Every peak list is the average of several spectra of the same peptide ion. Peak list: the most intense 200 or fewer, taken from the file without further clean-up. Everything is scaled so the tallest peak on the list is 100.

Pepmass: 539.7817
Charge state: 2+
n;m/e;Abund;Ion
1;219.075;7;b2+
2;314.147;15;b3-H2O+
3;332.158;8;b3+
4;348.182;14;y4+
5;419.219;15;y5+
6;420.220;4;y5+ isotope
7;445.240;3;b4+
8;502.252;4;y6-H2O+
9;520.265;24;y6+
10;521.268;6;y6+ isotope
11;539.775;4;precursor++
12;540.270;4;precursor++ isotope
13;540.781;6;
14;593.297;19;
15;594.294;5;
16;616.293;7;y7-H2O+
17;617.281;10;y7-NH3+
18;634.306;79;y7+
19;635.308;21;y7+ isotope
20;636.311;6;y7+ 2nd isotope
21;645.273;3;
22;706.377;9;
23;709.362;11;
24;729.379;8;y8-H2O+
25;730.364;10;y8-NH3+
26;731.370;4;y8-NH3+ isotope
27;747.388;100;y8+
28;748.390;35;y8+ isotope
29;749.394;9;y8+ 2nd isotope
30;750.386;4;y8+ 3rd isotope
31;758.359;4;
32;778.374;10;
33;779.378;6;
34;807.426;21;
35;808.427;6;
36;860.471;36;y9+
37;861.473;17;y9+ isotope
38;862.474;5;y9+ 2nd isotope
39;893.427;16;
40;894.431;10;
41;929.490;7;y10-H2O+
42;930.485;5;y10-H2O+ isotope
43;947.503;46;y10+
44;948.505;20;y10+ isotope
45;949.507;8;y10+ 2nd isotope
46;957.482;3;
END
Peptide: MSILNTAGSGK
Probability: 99%
PTMs: none | Calculated monoisotopic mass: 1077.5488 Da | Cleavages seen: 7 of 10

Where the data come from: The sample material stems from Zea mays. Fragment ions were generated by CID.